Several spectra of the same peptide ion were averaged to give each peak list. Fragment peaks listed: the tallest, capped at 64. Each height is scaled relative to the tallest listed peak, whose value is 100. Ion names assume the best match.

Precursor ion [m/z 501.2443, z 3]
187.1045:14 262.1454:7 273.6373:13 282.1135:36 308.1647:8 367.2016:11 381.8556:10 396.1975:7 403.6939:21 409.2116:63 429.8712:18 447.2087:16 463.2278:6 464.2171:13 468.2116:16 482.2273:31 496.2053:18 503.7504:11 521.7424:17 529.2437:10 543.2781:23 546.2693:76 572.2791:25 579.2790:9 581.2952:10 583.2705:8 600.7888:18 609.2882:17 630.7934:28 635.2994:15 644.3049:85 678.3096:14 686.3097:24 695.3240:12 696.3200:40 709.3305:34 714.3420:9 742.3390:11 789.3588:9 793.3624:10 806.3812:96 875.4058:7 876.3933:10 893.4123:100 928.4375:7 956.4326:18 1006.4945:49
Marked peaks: 262.1454 y2 | 409.2116 y3 | 546.2693 y4 | 273.6373 y4^2 | 709.3305 y5 | 806.3812 y6 | 403.6939 y6^2 | 893.4123 y7 | 447.2087 y7^2 | 1006.4945 y8 | 503.7504 y8^2 | 572.2791 y9^2 | 600.7888 y10^2 | 644.3049 y11^2 | 429.8712 y11^3 | 496.2053 b5 | 609.2882 b6 | 696.3200 b7 | 956.4326 b9 | 529.2437 y4-NH3 | 789.3588 y6-NH3 | 875.4058 y7-H2O | 876.3933 y7-NH3 | 635.2994 y11-H2O^2 | 678.3096 b7-H2O | 187.1045 a2 | 468.2116 a5 | 581.2952 a6 | 928.4375 a9 | 282.1135 int(SGH) | 308.1647 int(GHL)
Best hit: DVSGHLSPYHFSR
Match confidence: secure
PTMs: none
Elemental formula: C67H96N20O20
Calculated monoisotopic mass: 1500.7110 Da
Cleavages seen: 10 of 12
Stretches of unproven order: D1-V2, S12-R13

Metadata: The sample material stems from Zea mays. Precursors were fragmented using CID.